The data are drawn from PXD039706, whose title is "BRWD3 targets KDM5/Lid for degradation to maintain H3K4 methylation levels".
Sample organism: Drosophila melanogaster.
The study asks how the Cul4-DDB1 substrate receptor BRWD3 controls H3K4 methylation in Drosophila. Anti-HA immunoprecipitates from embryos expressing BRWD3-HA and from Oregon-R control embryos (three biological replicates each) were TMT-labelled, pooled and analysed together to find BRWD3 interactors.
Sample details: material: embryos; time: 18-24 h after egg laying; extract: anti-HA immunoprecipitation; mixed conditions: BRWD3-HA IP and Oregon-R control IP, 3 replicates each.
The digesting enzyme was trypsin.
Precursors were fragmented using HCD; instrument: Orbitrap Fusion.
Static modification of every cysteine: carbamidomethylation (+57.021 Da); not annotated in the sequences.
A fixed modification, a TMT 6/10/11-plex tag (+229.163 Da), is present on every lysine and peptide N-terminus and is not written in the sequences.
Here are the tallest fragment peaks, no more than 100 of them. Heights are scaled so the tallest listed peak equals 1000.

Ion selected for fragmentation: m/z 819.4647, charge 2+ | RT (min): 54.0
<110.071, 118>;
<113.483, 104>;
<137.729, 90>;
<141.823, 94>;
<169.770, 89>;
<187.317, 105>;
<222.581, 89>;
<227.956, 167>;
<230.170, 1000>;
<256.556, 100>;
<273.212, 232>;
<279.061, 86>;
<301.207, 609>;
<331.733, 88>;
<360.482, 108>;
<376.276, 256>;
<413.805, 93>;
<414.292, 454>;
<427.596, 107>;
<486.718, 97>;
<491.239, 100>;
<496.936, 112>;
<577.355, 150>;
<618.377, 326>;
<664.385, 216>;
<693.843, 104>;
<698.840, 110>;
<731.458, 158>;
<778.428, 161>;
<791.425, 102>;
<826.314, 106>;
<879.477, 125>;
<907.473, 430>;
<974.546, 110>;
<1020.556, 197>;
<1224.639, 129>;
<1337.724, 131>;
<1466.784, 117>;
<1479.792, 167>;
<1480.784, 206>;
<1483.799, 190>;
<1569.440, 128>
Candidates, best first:
  ALYSNEINQK	near certain
Modifications: only the fixed ones
Calculated mass: 1636.9190 Da
Error: -2.5 ppm
Intensity explained: 61%
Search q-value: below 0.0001
Protein: GEO07784p1 (Mpp6, Q95PE4)
Protein positions: 37-46
Protein's organism: Drosophila melanogaster
Neutral mass: 1636.915 Da
Explained peaks:
y1	376.276
y3	618.377
y4	731.458
y6	974.546
y8	1224.639
y9	1337.724
b1	301.207
b2	414.292
b3	577.355
b4	664.385
b5	778.428
b6	907.473
b7	1020.556
a1	273.212
a6	879.477
tag ion	230.170